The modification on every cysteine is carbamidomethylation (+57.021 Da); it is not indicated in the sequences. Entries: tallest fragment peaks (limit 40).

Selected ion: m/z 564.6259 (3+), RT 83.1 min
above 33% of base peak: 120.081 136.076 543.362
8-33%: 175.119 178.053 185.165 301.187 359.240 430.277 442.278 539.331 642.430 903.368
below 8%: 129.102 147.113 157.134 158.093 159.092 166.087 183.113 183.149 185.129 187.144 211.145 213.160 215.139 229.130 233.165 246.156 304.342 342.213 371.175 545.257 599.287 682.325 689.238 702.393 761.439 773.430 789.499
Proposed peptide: ITSQDENDFVLALAR (0.99)
Mods: none
Precursor error: +1.9 ppm
Explained intensity: 67%
Bonds covered: 9 of 14
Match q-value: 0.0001
Residues whose order the peaks leave open: I1-T2, S3-D5, E6-D8
Marked peaks: imm(F) at 120.08, internal LA-CO at 157.13, y1-NH3 at 158.09, y1 at 175.12, internal LA at 185.13, internal VL-CO at 185.17, a2 at 187.14, internal VL at 213.16, b2 at 215.14, y2-NH3 at 229.13, y2 at 246.16, y3-NH3 at 342.21, y3 at 359.24, y4 at 430.28, y5 at 543.36, b5 at 545.26, y6 at 642.43, y7 at 789.50, b8 at 903.37

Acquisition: The peptides come from proteins digested with trypsin. The measurements were made on Q Exactive.